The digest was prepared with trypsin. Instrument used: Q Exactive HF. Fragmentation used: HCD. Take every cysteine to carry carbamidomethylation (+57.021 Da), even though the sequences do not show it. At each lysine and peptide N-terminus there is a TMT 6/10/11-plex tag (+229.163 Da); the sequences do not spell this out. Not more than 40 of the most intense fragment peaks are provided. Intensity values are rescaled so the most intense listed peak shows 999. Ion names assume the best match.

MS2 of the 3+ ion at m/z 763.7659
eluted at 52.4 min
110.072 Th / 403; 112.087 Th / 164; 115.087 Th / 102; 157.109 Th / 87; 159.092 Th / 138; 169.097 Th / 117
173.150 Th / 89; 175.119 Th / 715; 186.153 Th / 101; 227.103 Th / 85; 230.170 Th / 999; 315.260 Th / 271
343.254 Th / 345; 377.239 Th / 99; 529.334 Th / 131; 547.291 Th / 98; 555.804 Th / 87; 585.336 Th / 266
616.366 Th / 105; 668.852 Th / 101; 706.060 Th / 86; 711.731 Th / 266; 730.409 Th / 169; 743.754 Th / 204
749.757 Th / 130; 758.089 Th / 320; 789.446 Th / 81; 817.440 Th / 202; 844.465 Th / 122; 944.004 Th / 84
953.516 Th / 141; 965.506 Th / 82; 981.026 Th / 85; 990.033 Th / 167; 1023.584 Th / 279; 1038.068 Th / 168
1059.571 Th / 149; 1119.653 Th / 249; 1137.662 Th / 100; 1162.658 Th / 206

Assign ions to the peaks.
175.119 -> y1 +R | 585.336 -> y5 | 343.254 -> b1 +L | 529.334 -> b2 +W | 616.366 -> b3 +S | 730.409 -> b4 +N | 817.440 -> b5 +S | 555.804 -> b7++ +HR | 668.852 -> b9++ +PE | 157.109 -> y1-H2O | 1162.658 -> y10-NH3 | 965.506 -> y16-NH3++ | 547.291 -> b7-NH3++ | 844.465 -> b12-NH3++ | 315.260 -> a1 | 789.446 -> a5 | 758.089 -> p-NH3+++ | 169.097 -> int. PA | 227.103 -> int. PE | 110.072 -> imm(H) | 112.087 -> imm(R-NH3) | 159.092 -> imm(W) | 230.170 -> cleaved tag

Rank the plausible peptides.
LWSNSHRPELVRPALER (99%)

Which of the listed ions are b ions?
b1, b2, b3, b4, b5, b7 and b9.

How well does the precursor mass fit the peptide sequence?
From the calculated m/z, 763.7641, an error of +2.4 ppm follows.

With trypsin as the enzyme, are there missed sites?
Zero.